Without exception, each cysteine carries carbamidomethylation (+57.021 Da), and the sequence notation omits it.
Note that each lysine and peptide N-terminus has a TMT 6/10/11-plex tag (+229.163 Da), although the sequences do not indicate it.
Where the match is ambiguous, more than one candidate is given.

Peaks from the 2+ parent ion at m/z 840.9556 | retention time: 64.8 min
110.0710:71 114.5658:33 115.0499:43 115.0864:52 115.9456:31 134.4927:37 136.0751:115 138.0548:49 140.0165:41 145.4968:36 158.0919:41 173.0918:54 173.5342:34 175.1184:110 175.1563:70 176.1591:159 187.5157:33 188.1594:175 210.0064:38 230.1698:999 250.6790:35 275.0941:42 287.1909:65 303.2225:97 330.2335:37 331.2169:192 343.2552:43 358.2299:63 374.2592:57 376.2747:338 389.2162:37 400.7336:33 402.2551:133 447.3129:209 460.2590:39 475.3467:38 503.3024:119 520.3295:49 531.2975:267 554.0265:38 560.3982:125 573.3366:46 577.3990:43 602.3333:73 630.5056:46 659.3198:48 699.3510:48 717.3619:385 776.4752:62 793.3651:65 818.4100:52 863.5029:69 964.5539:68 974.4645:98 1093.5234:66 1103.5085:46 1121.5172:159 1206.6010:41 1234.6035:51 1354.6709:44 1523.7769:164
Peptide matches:
1) TAEADTSSELAK | 0.99
Formula: C65[13C]8H123N15[15N]2O27; Theoretical neutral mass: 1679.8983 Da; Matched intensity: 63%; Source protein: Histone-lysine N-methyltransferase SETD2 (SETD2, Q9BYW2); Species: Homo sapiens
Annotated peaks: y1 (376.2747), y2 (447.3129), y3 (560.3982), y5 (776.4752), y6 (863.5029), y7 (964.5539), b1 (331.2169), b2 (402.2551), b3 (531.2975), b4 (602.3333), b5 (717.3619), b6 (818.4100), b9 (1121.5172), b10 (1234.6035), b5-H2O (699.3510), b8-H2O (974.4645), b9-H2O (1103.5085), a1 (303.2225), a2 (374.2592), a3 (503.3024), a9 (1093.5234), a10 (1206.6010), cleaved tag (230.1698)

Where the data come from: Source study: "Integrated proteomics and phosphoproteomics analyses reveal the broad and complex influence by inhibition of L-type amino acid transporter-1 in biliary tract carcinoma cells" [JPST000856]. The origin of the sample is Homo sapiens. Sample conditions: strain: KKU-100; material: biliary tract cancer cells; extract: whole proteome. The protein sample was treated with trypsin for digestion. The instrument used was Q Exactive.